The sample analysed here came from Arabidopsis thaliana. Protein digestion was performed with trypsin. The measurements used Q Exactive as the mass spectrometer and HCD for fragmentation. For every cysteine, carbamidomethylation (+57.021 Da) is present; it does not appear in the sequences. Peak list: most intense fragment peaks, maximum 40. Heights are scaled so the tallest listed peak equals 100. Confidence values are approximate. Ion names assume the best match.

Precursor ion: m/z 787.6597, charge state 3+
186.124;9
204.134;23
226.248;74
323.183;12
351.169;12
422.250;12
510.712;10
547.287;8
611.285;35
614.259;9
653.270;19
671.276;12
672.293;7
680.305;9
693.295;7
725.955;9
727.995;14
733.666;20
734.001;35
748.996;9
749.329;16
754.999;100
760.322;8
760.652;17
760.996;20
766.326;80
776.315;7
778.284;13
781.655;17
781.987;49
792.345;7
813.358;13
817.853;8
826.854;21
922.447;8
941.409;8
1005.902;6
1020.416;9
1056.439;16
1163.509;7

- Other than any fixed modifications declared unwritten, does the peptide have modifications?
  Yes, the following: oxidation on M6, phosphorylation on S16 and oxidation on M19.

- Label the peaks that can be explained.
  204.134 (y2); 351.169 (y3); 611.285 (y5); 778.284 (y6); 1020.416 (y9); 510.712 (y9 2+); 653.270 (y12 2+); 725.955 (y19 3+); 186.124 (b2); 323.183 (b3); 422.250 (b4); 813.358 (b7); 941.409 (b8); 1056.439 (b9); 614.259 (b11 2+); 671.276 (b12 2+); 792.345 (b15 2+); 1005.902 (b18 2+); 547.287 (y5-CH4SO); 680.305 (y6-H3PO4); 922.447 (y9-H3PO4); 1163.509 (b11-CH4SO); 826.854 (b16-H3PO4 2+); 754.999 (parent-H3PO4 3+); 766.326 (parent-CH4SO 3+); 781.655 (parent-H2O 3+); 781.987 (parent-NH3 3+)

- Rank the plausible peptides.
  1. KGHVEM(ox)DQDGNNGGKS(ph)PYM(ox)GK [99%]